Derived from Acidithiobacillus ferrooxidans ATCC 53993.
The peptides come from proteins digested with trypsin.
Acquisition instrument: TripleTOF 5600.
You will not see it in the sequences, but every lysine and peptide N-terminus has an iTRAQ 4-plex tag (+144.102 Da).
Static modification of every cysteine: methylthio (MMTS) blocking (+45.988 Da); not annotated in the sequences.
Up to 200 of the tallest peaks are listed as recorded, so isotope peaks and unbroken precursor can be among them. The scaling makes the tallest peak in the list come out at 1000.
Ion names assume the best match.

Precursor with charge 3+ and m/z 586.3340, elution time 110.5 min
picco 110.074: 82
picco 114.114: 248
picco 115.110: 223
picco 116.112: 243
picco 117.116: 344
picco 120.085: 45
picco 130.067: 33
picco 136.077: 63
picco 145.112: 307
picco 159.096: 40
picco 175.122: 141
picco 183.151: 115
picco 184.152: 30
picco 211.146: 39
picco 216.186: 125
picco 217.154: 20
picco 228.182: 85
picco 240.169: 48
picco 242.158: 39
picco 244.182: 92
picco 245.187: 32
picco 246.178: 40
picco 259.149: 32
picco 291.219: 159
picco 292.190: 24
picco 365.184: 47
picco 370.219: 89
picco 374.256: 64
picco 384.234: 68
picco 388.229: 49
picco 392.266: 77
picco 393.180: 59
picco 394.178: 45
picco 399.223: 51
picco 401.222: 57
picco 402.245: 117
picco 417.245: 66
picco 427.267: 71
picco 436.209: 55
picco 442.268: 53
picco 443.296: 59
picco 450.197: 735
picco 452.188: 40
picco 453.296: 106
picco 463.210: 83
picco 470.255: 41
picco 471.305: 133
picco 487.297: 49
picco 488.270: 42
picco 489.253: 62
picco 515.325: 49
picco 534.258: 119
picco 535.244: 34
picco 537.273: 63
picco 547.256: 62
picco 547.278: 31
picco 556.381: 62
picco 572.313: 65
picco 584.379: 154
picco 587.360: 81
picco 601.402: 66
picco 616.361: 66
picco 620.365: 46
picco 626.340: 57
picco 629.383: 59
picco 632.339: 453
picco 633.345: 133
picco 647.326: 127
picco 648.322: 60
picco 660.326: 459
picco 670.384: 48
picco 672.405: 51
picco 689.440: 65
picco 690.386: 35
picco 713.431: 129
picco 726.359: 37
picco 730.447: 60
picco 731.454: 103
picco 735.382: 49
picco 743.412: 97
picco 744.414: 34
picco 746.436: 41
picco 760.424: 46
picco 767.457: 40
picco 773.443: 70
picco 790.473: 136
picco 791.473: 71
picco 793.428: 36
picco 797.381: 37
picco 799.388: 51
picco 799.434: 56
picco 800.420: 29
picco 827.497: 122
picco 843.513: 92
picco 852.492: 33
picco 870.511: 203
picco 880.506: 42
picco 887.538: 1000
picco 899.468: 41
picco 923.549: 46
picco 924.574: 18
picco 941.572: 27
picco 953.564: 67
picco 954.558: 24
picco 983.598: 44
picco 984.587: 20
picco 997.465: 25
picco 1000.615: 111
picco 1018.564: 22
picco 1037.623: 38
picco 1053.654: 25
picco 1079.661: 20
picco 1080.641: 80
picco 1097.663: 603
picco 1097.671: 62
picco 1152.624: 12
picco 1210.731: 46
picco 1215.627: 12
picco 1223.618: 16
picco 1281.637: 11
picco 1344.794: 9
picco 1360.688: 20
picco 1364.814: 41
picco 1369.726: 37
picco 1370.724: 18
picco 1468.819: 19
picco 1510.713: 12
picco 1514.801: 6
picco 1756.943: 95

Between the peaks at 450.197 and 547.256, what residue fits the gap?
Spacing 97.059 -> proline (P), residue mass 97.053.

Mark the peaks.
| m/z | ion |
|---|---|
| 175.122 | y1 +R |
| 417.245 | y3 +IE |
| 689.440 | y4 +K |
| 790.473 | y5 +T |
| 887.538 | y6 +P |
| 1000.615 | y7 +L |
| 1097.671 | y8 +P |
| 1364.814 | y11 +GPI |
| 244.182 | b1 +V |
| 393.180 | b2 +C |
| 450.197 | b3 +G |
| 547.256 | b4 +P |
| 660.326 | b5 +I |
| 672.405 | y4-NH3 |
| 870.511 | y6-NH3 |
| 983.598 | y7-NH3 |
| 1079.661 | y8-H2O |
| 1080.641 | y8-NH3 |
| 216.186 | a1 |
| 365.184 | a2 |
| 632.339 | a5 |
| 453.296 | internal PTK-H2O |
| 471.305 | internal PTK |
| 713.431 | internal PTKIE |
| 114.114 | tag reporter |
| 115.110 | tag reporter |
| 116.112 | tag reporter |
| 117.116 | tag reporter |
| 245.187 | b1 13C |
| 633.345 | a5 13C |
| 791.473 | y5 13C |

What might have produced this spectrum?
#1 VCGPIPLPTKIER: 99%

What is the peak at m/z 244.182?
The peak at m/z 244.182 belongs to b1, i.e. the first residue (V), charge 1+.

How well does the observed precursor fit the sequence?
Calculated m/z 586.3400 implies an error of -10.3 ppm.

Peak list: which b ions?
b1, b2, b3, b4 and b5.